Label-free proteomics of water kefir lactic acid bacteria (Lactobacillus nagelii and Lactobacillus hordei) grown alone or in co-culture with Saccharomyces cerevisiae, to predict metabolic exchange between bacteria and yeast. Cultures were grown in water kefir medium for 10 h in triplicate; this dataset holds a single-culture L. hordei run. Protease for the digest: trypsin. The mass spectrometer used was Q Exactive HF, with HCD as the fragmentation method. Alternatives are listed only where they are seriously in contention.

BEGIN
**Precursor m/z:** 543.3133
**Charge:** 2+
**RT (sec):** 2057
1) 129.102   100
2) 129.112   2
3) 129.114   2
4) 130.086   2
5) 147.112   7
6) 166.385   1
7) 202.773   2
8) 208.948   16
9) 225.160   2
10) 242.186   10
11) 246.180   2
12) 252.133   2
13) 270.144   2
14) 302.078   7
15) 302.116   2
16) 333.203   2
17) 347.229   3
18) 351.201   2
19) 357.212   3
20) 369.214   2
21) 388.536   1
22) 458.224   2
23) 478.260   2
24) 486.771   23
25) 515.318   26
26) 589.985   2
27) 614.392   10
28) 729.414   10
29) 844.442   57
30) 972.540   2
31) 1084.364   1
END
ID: IKDDVPATVK
Estimated probability: 65%
Alternatives: LKDDVPATVK 35%
Fragment annotation (top candidate): y1-H2O 129.102; y8 844.442; y5 515.318; y9 2+ 486.771; b2 242.186; y7 729.414; y6 614.392; y1 147.112; y3 347.229; b3 357.212; y9 972.540; y2 246.180; b2-NH3 225.160; y1-NH3 130.086; internal-PAT-H2O 252.133; internal-PAT 270.144; y9-NH3 2+ 478.260; internal-KDDV 458.224; internal-VPAT 369.214